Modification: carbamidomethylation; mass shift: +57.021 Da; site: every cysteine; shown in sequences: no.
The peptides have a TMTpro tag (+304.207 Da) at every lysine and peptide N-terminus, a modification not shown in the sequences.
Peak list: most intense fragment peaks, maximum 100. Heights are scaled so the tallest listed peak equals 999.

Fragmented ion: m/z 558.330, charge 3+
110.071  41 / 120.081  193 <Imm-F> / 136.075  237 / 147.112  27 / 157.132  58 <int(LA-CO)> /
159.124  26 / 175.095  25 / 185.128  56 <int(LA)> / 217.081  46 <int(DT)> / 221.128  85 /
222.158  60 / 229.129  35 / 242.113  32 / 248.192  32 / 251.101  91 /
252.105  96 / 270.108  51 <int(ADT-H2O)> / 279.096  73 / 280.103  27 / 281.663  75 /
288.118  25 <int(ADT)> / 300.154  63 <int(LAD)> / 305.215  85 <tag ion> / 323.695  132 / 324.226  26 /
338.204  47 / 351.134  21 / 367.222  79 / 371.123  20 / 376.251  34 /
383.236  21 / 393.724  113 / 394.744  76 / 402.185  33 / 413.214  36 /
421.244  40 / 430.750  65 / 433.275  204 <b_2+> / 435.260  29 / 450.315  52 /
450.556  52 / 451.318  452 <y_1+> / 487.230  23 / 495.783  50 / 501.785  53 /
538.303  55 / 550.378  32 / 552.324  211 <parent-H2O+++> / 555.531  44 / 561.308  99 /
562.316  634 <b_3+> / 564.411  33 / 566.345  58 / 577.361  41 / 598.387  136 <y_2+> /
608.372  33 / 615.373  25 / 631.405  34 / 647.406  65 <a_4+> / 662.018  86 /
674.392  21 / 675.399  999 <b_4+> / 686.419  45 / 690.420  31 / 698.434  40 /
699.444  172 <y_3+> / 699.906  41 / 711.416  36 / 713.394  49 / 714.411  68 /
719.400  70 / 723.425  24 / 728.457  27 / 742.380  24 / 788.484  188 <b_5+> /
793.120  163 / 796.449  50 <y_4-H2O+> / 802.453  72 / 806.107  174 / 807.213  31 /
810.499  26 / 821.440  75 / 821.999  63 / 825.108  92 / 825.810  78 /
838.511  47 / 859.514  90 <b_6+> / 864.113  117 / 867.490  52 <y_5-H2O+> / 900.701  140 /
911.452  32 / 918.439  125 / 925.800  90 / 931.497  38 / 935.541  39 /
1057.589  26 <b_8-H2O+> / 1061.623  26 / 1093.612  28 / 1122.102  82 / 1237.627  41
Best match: GAEILADTFK (prob. 99%)
Elemental formula: C64[13C]14H127N13[15N]4O22
Monoisotopic mass: 1671.9693 Da
Intensity explained: 46%
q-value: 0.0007
Organism: Homo sapiens
Stretches of unproven order: G1-A2

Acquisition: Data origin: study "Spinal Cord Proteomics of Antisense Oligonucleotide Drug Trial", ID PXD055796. The sample was prepared from Homo sapiens. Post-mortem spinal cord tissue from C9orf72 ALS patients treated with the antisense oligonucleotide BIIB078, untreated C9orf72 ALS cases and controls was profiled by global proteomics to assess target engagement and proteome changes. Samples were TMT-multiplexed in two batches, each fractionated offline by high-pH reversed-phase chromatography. Experimental condition: run type: fraction series; material: spinal cord tissue; extract: high-pH reversed-phase peptide fraction; fraction: 06. The digesting enzyme was trypsin. The fragmentation method was HCD, and the measurements were made on Orbitrap Astral.